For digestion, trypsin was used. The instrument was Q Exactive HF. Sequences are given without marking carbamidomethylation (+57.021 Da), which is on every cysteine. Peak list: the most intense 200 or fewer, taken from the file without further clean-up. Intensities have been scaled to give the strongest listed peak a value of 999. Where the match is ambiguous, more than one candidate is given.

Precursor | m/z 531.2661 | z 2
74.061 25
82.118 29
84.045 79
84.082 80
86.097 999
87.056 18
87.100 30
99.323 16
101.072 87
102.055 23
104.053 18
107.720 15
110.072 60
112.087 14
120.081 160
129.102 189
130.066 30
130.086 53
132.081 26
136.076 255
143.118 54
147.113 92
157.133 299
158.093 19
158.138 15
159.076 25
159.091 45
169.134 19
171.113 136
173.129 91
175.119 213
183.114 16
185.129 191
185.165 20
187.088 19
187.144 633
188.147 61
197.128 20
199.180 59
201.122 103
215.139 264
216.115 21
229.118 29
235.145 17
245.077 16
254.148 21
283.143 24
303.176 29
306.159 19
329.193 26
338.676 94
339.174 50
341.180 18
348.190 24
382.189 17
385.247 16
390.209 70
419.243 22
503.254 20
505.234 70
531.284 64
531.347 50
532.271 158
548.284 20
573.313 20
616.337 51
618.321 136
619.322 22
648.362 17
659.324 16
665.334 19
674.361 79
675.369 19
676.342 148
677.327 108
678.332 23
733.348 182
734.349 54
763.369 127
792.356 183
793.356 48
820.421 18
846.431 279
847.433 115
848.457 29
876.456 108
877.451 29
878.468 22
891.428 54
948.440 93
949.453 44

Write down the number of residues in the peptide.
Its length is 9 residues.

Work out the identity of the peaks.
| m/z | ion |
|---|---|
| 84.045 | immonium E-H2O |
| 86.097 | immonium L/I |
| 87.100 | immonium L/I M+1 |
| 102.055 | immonium E |
| 104.053 | immonium M |
| 112.087 | immonium R-NH3 |
| 143.118 | a2 |
| 158.093 | y1-NH3 |
| 171.113 | b2 |
| 175.119 | y1 |
| 306.159 | y2 |
| 419.243 | y3 |
| 548.284 | y4 |
| 677.327 | y5 |
| 678.332 | y5 M+1 |
| 792.356 | y6 |
| 793.356 | y6 M+1 |
| 891.428 | y7 |
| 948.440 | y8 |

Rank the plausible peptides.
1. LGVDEELMR 0.99
Further peaks fit a co-eluting peptide: TLLDIDNTR, charge 2, m/z 530.79; its peaks: b2 215.139, y3 390.209, y4 505.234, y5 618.321, y6 733.348, y7 846.431